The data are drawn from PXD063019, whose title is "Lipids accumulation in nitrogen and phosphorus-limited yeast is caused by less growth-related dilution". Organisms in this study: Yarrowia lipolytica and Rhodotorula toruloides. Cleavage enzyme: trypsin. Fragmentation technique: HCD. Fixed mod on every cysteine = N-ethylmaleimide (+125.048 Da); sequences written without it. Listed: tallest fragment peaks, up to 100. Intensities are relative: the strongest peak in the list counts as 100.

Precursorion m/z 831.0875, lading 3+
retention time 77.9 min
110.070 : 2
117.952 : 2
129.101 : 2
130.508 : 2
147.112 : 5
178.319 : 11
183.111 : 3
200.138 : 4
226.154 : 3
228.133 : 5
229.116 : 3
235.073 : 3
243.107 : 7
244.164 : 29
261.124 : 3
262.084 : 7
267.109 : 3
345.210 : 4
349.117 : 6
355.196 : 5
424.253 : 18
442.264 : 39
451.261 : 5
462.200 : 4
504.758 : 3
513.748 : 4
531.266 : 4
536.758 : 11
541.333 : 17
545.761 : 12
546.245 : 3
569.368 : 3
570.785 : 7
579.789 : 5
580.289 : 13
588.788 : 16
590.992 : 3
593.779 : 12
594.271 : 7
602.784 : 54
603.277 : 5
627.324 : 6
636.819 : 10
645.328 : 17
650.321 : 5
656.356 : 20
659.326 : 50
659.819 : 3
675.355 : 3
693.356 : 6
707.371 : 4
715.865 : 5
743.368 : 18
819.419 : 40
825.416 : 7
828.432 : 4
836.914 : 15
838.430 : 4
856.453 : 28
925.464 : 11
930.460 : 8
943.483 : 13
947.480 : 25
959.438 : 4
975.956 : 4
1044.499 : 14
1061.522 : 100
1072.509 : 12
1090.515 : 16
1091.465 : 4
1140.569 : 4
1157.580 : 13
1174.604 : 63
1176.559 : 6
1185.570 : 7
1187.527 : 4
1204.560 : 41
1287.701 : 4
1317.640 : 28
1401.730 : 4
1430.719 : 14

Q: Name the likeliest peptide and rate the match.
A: LSIHEYLSM(ox)NLLNQYDVPTPK (confidence 99%)

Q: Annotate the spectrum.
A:
y1 +K 147.112
y2 +P 244.164
y3 +T 345.210
y4 +P 442.264
y5 +V 541.333
y6 +D 656.356
y7 +Y 819.419
y8 +Q 947.480
y9 +N 1061.522
y9++ 531.266
y10 +L 1174.604
y11 +L 1287.701
y12 +N 1401.730
b4 451.261
b6 +EY 743.368
b7 +L 856.453
b8 +S 943.483
b9 +M(ox) 1090.515
b9++ 545.761
b10 +N 1204.560
b10++ 602.784
b11 +L 1317.640
b11++ 659.326
b12 +L 1430.719
b12++ 715.865
b14++ +NQ 836.914
b16++ +YD 975.956
y1-H2O 129.101
y2-H2O 226.154
y4-H2O 424.253
y8-NH3 930.460
y9-NH3 1044.499
y10-NH3 1157.580
b2-H2O 183.111
b7-H2O 838.430
b8-H2O 925.464
b9-H2O 1072.509
b9-H2O++ 536.758
b10-CH4SO 1140.569
b10-NH3 1187.527
b10-H2O++ 593.779
b10-NH3++ 594.271
b11-H2O++ 650.321
a10 1176.559
parent-NH3+++ 825.416
internal NL-CO 200.138
internal NL 228.133
internal SM(ox) 235.073
internal NQ 243.107
internal M(ox)N 262.084
internal HE 267.109
internal SM(ox)N 349.117
internal LSM(ox)N 462.200
imm(H) 110.070

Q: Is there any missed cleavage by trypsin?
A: Zero.

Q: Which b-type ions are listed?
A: b4, b6, b7, b8, b9, b10, b11, b12, b14 and b16.

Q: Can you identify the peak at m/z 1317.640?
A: m/z 1317.640 is b11: the first 11 residues (LSIHEYLSMNL), charge 1+.